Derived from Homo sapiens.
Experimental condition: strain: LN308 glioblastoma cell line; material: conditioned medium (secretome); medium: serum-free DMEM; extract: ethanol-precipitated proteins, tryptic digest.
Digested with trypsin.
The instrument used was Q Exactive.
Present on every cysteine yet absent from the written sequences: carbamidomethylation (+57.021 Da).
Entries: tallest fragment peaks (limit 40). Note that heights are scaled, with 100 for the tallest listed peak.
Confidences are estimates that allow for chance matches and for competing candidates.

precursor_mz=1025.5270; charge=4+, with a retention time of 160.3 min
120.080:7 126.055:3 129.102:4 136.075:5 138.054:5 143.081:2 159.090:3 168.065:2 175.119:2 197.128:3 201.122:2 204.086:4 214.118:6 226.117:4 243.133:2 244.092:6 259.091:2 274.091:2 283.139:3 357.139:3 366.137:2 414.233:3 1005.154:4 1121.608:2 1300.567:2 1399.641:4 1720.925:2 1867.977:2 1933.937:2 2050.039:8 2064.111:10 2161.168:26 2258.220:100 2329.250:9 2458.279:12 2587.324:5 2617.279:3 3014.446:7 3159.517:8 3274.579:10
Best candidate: AAALSPEDETWEVLEEAPPPVFPLRPGGLPGLCEWLR [probable, 90%]
Formula: C188H284N46O55S
Theoretical neutral mass: 4098.0561 Da
Precursor error: +5.6 ppm
Intensity explained: 73%
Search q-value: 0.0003
Protein: Immunity-related GTPase family Q protein (IRGQ, Q8WZA9)
Species: Homo sapiens
Neutral mass: 4098.079 Da
Order not fixed by the main ion series: L4-S5, P6-E12, P20-V21, P23-L36
Ions assigned: immonium F at 120.080 | b2 at 143.081 | immonium W at 159.090 | y1 at 175.119 | int(PV) at 197.128 | int(LS) at 201.122 | b3 at 214.118 | int(LE) at 243.133 | int(EE) at 259.091 | b5 at 414.233 | b12 at 1300.567 | b13 at 1399.641 | y15 at 1720.925 | y16 at 1867.977 | parent^2 at 2050.039 | y18 at 2064.111 | y19 at 2161.168 | y20 at 2258.220 | y21 at 2329.250 | y22 at 2458.279 | y23 at 2587.324